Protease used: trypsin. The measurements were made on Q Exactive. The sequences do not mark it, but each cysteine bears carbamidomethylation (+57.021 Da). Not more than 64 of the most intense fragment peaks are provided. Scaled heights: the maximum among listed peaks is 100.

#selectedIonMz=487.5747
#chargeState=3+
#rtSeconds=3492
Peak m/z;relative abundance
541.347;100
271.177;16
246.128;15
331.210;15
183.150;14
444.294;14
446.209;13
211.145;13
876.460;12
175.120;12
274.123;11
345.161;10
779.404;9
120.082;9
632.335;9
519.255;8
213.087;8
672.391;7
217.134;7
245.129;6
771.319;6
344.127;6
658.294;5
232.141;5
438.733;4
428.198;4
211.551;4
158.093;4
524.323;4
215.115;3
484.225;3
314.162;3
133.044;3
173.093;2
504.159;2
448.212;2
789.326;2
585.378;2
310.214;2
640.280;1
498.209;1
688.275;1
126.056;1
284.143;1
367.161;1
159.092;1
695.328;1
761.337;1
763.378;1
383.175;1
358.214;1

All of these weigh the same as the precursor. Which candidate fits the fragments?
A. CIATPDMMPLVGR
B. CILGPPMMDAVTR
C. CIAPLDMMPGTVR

CIATPDMMPLVGR, option A.

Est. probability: 99%
Explained peaks: 133.044 is a(1); 158.093 is y(1)-NH3; 173.093 is AT internal; 175.120 is y(1); 183.150 is PL-CO internal; 211.145 is PL internal; 213.087 is PD internal; 215.115 is y(2)-NH3; 232.141 is y(2); 246.128 is a(2); 271.177 is y(5)++; 274.123 is b(2); 310.214 is PLV internal; 331.210 is y(3); 344.127 is PDM internal; 345.161 is b(3); 428.198 is b(4)-H2O; 444.294 is y(4); 446.209 is b(4); 524.323 is y(5)-NH3; 541.347 is y(5); 640.280 is b(6)-H2O; 658.294 is b(6); 672.391 is y(6); 761.337 is a(7); 771.319 is b(7)-H2O; 789.326 is b(7)